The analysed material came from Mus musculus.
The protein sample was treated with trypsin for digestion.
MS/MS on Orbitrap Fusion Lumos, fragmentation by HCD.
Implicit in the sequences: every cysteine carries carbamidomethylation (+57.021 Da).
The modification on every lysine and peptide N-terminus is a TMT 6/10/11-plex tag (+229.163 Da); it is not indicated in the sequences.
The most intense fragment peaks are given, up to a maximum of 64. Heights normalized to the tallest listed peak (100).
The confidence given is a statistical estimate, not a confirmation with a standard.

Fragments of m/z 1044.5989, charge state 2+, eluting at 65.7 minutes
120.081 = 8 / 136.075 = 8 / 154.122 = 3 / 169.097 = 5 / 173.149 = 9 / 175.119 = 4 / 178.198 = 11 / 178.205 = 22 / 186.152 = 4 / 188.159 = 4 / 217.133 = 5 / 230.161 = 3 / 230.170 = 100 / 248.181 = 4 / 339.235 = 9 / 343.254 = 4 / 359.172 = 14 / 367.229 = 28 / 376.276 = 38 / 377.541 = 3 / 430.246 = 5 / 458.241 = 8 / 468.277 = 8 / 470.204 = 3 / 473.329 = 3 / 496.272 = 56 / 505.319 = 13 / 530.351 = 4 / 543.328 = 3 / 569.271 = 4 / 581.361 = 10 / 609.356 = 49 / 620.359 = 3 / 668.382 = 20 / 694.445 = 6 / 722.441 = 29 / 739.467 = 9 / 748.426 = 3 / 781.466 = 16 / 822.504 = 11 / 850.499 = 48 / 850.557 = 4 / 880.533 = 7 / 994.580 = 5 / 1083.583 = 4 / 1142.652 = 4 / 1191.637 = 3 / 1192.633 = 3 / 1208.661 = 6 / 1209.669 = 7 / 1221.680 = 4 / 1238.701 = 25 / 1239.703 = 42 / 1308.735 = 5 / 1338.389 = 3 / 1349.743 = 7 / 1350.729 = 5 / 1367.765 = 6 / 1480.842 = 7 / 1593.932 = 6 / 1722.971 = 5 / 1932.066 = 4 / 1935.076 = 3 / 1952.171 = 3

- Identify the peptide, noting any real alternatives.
  HELLQPFNVLYEK
Chance of being right: 99%
Other contenders: none

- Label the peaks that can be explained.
  376.276 y1
505.319 y2
668.382 y3
781.466 y4
880.533 y5
994.580 y6
1238.701 y8
367.229 b1
496.272 b2
609.356 b3
722.441 b4
850.499 b5
1208.661 b8
1221.680 y8-17
1349.743 y9-17
1191.637 b8-17
339.235 a1
468.277 a2
581.361 a3
694.445 a4
822.504 a5
359.172 int PFN
458.241 int PFNV
120.081 imm F
136.075 imm Y
230.170 cleaved tag
1192.633 b8-17 iso1
1209.669 b8 iso1

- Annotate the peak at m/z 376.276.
  The peak at m/z 376.276 belongs to y1, i.e. the last residue (K), charge 1+.

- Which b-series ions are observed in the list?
  b1, b2, b3, b4, b5 and b8.